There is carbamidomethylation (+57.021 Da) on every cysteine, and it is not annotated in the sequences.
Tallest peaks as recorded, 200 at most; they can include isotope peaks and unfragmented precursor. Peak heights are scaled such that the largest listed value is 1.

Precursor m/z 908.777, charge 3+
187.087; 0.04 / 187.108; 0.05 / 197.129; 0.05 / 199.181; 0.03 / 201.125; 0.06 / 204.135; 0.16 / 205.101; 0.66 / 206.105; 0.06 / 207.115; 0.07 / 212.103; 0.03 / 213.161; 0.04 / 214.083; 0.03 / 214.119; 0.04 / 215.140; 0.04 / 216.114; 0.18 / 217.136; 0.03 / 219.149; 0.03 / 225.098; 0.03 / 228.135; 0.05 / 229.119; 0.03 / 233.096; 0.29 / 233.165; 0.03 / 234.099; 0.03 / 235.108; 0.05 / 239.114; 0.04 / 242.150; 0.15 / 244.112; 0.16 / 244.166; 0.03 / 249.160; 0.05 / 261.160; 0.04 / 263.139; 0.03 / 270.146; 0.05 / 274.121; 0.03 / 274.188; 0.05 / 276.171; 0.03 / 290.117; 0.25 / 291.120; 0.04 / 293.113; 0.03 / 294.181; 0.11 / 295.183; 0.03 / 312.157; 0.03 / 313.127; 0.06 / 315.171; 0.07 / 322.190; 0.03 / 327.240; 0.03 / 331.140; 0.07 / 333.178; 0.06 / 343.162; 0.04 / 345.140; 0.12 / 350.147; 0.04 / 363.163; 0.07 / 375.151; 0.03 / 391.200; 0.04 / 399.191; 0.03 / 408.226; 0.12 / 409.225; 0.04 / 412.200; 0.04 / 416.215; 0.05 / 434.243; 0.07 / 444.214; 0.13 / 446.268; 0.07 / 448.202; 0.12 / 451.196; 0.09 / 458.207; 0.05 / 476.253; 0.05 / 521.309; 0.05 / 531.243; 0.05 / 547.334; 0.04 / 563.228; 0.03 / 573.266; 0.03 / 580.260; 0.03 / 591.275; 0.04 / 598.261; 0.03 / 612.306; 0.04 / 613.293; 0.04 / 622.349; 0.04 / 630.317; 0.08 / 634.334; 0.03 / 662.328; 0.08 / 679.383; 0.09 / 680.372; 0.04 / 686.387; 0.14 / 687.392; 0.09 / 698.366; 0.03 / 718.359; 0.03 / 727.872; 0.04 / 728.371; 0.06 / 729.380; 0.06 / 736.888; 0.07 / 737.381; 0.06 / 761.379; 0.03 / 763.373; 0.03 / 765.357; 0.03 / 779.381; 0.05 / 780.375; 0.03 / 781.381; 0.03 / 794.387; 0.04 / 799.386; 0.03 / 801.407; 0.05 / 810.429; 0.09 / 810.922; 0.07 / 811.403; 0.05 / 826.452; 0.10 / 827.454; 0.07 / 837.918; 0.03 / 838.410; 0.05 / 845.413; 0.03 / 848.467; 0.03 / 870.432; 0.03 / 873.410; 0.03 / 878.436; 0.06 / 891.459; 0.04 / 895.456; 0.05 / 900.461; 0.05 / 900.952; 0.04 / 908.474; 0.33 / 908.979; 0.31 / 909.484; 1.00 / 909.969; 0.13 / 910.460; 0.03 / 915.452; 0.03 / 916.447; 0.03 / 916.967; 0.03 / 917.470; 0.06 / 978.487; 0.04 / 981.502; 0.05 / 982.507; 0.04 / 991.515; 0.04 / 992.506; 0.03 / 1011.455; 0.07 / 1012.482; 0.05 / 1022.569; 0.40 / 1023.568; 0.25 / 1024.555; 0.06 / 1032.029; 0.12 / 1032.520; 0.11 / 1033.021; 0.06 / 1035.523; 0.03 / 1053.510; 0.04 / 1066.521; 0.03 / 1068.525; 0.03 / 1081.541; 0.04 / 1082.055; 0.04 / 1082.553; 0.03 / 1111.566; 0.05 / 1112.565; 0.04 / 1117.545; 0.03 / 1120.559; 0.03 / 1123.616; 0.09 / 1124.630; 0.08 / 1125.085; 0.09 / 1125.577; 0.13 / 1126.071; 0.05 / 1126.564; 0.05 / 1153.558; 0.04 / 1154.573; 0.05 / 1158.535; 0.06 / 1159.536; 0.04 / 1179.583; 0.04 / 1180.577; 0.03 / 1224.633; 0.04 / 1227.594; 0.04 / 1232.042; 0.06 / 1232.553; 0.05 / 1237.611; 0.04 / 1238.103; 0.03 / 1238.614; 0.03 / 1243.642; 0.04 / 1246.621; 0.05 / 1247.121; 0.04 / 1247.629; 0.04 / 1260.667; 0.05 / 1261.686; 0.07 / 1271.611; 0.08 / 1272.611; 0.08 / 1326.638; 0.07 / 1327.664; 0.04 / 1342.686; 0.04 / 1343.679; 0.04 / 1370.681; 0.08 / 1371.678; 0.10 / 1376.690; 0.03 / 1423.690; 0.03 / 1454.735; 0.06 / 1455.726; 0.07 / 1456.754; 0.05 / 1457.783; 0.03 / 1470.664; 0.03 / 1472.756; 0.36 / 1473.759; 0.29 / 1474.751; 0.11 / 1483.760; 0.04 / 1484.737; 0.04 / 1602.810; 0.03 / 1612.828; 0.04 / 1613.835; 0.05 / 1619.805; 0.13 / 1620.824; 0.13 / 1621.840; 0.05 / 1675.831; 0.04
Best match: TMGWSVTENVFPDHTPVFGTLNFK
Reliability: 0.99
Modified residues: none; Calculated monoisotopic mass: 2723.3054 Da; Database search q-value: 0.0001; Protein match: Glutaminyl-peptide cyclotransferase (A0A8R2GA92); Taxon: Bombyx mori; Observed mass: 2723.309 Da
Ions assigned: a2 at 205.101, y9 at 1022.569, y13 at 1472.756, y13 isotope at 1473.759, b2 at 233.096, y9 isotope at 1023.568, b3 at 290.117, y14 at 1619.805, y20(2+) isotope at 1125.577, int. TEN at 345.140, y3 at 408.226, y18(2+) at 1032.029, y2 at 294.181, y13 2nd isotope at 1474.751, y7 at 826.452, y10 at 1123.616, y14(2+) at 810.429, y6 at 679.383, y20(2+) at 1125.085, int. PDHT at 451.196, y13-17 at 1455.726, y7 isotope at 827.454, y13(2+) at 736.888, int. GWS at 331.140, a2 isotope at 206.105, int. VT at 201.125, y13-18 at 1454.735, y16(2+) isotope at 917.470, y13-17(2+) at 728.371, y22(2+) at 1246.621, y11 at 1260.667, y17(2+) at 981.502, int. PV at 197.129, int. TLNF at 476.253, y20(2+) 2nd isotope at 1126.071, int. LN at 228.135, int. SV at 187.108, y14-18(2+) at 801.407, y20(2+) 3rd isotope at 1126.564, y4 at 521.309, int. ENV at 343.162, y19(2+) at 1081.541, y22-18(2+) at 1237.611, int. NV at 214.119, y22(2+) 2nd isotope at 1247.629, y11-17 at 1243.642, int. PDH at 350.147, y22(2+) isotope at 1247.121, b3 isotope at 291.120, y5 at 622.349, y3-17 at 391.200, int. TL at 215.140, y4(2+) at 261.160, int. HT at 239.114, y13-18(2+) at 727.872, b5 at 563.228, b2 isotope at 234.099, y16(2+) at 916.967, y22-18(2+) 2nd isotope at 1238.614, int. MGW at 375.151, y2 isotope at 295.183, y22-18(2+) isotope at 1238.103, y14-17 at 1602.810, int. WS at 274.121, y2-18 at 276.171

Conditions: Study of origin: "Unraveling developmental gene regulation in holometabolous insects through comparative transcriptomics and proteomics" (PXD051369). Material from Bombyx mori was analysed. Recorded for this sample: material: whole animal; time: egg, freshly laid (white); stage: egg. Proteolysis was carried out with trypsin. The spectra come from Orbitrap Exploris 480, and fragmentation was by HCD.